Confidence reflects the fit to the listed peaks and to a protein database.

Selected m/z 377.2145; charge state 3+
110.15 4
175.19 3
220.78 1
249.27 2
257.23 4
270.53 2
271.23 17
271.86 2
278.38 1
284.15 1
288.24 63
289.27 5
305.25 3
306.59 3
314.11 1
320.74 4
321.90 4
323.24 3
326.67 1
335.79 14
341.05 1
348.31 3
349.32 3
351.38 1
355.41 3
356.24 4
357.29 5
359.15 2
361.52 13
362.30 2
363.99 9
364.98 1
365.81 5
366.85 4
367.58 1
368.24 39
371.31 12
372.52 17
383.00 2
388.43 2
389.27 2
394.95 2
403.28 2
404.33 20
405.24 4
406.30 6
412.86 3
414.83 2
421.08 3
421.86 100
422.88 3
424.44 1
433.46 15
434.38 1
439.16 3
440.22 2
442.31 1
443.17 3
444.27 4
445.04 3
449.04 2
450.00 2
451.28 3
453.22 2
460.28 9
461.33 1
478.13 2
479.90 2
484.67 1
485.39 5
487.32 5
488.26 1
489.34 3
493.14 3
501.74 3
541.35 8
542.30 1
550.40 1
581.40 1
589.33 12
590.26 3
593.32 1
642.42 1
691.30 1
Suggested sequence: [TMTpro]-VHEGDLR
Confidence: 0.99
Chemical formula: C42[13C]7H81N13[15N]2O15 | Intensity explained: 54% | Bond coverage: 5 of 6 | Precursor neutral mass: 1128.622 Da
What each peak is:
110.15 immonium H
175.19 y1
271.23 y2-NH3 or b2^2
288.24 y2
335.79 b3^2
363.99 y6^2
371.31 parent-H2O^3
404.33 b1
405.24 b1+i
421.86 b5^2
460.28 y4
461.33 y4+i
541.35 b2
542.30 b2+i
589.33 y5
590.26 y5+i

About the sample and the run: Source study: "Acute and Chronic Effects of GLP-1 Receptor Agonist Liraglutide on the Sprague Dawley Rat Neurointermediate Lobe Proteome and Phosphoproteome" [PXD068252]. The sample material stems from Rattus norvegicus. The sample: material: neurointermediate lobe of pituitary; strain: Sprague Dawley; fraction: 12. The digest was prepared with trypsin. Mass spectrometer: Orbitrap Fusion Lumos. Fragmentation method: CID. Fragment masses are of low resolution, good to about 0.5 m/z.